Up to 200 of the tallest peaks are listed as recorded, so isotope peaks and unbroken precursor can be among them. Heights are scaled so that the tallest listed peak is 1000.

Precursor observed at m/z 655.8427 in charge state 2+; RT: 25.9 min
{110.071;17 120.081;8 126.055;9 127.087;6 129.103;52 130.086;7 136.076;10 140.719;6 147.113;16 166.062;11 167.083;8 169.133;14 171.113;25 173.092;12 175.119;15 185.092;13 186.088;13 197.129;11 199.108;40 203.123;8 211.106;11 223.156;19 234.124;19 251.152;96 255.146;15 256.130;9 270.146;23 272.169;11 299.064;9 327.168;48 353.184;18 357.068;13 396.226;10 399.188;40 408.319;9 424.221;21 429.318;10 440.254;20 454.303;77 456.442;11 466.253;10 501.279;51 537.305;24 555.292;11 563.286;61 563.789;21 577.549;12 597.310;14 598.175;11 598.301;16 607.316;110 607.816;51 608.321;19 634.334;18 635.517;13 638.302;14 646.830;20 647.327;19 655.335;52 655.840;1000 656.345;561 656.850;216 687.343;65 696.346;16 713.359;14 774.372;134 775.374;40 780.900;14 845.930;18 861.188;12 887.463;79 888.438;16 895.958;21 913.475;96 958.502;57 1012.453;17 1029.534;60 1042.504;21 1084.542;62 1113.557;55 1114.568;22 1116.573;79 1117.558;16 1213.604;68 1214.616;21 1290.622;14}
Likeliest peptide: PPSAALSGEGATPR
Certainty: very high, 99%
Runners-up: nothing close
Molecular formula: C55H91N17O20 | Explained intensity: 70% | Cleavages seen: 10 of 13 | Observed mass: 1309.671 Da | Order taken from the database: G8-E9, G10-T12
Marked peaks: 175.119 (y1) | 255.146 (y2-NH3) | 256.130 (int. PSA) | 270.146 (int. ATP) | 272.169 (y2) | 327.168 (int. PSAA) | 353.184 (b4) | 396.226 (a5) | 424.221 (b5) | 440.254 (int. PSAAL) | 501.279 (y5) | 537.305 (b6) | 598.301 (y13-H2O++) | 607.316 (y13++) | 607.816 (y13++ M+1) | 608.321 (y13++ M+2) | 646.830 (parent-H2O++) | 647.327 (parent-H2O++ M+1) | 655.840 (parent++) | 656.345 (parent++ M+1) | 656.850 (parent++ M+2) | 687.343 (y7) | 774.372 (y8) | 775.374 (y8 M+1) | 887.463 (y9) | 958.502 (y10) | 1029.534 (y11) | 1116.573 (y12) | 1213.604 (y13) | 1214.616 (y13 M+1)

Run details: Taxonomy: Homo sapiens. The experiment used HCD for fragmentation.